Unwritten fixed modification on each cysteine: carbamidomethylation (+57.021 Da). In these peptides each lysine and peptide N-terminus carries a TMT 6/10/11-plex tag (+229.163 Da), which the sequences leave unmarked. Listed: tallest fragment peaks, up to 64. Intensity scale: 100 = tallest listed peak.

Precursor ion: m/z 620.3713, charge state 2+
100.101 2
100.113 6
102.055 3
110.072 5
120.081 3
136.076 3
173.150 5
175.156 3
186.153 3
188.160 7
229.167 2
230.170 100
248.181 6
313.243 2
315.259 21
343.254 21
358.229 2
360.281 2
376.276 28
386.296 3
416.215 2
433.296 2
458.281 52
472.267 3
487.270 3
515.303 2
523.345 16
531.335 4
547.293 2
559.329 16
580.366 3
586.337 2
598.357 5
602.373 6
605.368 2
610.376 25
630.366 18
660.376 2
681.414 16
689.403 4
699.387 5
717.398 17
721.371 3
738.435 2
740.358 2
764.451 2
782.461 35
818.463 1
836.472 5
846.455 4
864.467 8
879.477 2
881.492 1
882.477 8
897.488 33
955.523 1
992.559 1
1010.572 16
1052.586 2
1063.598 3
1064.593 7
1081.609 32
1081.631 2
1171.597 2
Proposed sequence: IDTASFK
Confidence: 0.99
Modifications: only the fixed ones
Theoretical neutral mass: 1238.7276 Da
Error: +0.3 ppm
Intensity explained: 73%
Source protein: Large ribosomal subunit protein uL1 (rplA, P66091)
Order not shown by the fragments: none
Peak labels: 120.081 is Imm-F, 230.170 is tag ion, 315.259 is a1, 343.254 is b1, 376.276 is y1, 458.281 is b2, 523.345 is y2, 531.335 is a3, 559.329 is b3, 602.373 is a4, 610.376 is y3, 630.366 is b4, 681.414 is y4, 689.403 is a5, 699.387 is b5-H2O, 717.398 is b5, 764.451 is y5-H2O, 782.461 is y5, 836.472 is a6, 846.455 is b6-H2O, 864.467 is b6, 879.477 is y6-H2O, 897.488 is y6

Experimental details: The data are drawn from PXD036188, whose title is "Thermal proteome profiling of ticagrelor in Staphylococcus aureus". Sample from Staphylococcus aureus. Proteolysis was carried out with trypsin. MS instrument: Q Exactive.